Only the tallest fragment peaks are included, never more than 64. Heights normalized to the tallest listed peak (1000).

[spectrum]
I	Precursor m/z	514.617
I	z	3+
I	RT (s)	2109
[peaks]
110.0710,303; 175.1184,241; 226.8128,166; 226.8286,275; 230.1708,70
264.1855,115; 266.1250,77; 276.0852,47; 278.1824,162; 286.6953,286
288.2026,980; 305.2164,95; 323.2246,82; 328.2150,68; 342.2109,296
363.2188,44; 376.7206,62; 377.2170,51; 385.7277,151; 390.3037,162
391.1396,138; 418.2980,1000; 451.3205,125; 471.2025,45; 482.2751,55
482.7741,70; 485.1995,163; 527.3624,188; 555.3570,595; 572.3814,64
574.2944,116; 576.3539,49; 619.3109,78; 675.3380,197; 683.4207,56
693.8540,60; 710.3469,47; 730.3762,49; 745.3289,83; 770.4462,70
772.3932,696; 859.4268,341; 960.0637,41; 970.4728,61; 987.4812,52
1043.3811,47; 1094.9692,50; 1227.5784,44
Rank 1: (+304.21)-LHQSPTGNDIR
Estimated confidence: 0.80
Also possible: (+304.21)-IHQSPTGNDIR - 0.15
Observed mass: 1540.829 Da
Peak identities for the first candidate: b1 (418.2980), y2 (288.2026), y7 (772.3932), b2 (555.3570), y8 (859.4268), H immonium (110.0710), b3++ (342.2109), y1 (175.1184), y6 (675.3380), a2 (527.3624), internal PTGND (485.1995), a1 (390.3037), b2++ (278.1824), b4++ (385.7277), y5 (574.2944), tag ion (305.2164), b9-NH3++ (619.3109), internal HQ (266.1250), b4 (770.4462), b4-H2O++ (376.7206), b3 (683.4207), y9 (987.4812), b4-NH3++ (377.2170)

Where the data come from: Enzyme used for proteolysis: trypsin. What were the spectra measured on? Orbitrap Fusion Lumos.